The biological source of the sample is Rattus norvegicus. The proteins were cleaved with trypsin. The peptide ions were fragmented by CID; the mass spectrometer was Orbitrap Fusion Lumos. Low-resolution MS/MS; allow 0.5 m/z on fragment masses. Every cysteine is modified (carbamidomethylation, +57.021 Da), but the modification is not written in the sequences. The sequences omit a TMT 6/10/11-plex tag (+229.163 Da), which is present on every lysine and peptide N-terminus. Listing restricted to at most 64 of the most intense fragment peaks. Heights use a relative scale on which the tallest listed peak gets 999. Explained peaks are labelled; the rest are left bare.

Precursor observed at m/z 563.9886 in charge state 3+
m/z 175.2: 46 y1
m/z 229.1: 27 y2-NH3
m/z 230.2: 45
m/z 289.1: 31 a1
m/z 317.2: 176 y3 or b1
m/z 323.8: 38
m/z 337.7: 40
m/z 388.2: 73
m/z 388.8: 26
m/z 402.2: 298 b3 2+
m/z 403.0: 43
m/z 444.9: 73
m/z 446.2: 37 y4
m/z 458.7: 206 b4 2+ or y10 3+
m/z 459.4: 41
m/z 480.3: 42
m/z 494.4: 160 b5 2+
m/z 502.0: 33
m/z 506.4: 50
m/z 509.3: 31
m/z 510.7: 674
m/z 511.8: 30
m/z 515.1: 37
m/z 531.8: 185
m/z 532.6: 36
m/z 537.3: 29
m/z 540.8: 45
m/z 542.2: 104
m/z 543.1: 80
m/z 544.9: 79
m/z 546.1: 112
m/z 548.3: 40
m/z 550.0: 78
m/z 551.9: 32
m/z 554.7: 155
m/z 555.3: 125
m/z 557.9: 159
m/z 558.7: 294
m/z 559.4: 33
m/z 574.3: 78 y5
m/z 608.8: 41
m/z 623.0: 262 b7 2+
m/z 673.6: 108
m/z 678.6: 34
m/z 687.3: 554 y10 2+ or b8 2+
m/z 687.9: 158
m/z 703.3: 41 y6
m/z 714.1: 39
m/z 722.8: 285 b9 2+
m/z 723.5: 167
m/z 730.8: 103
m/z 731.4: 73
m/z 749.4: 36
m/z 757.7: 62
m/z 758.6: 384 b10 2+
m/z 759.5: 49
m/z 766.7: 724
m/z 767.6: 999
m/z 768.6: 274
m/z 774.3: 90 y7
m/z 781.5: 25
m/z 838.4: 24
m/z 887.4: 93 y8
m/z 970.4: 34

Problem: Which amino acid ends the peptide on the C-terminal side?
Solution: Arginine (R).

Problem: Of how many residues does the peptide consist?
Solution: Length: 11 residues.

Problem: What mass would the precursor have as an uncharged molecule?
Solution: That works out to 1688.944 Da: (m/z − 1.00728) × 3.

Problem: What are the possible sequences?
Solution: {"SKELAEQEAAR": "very high, 99%"}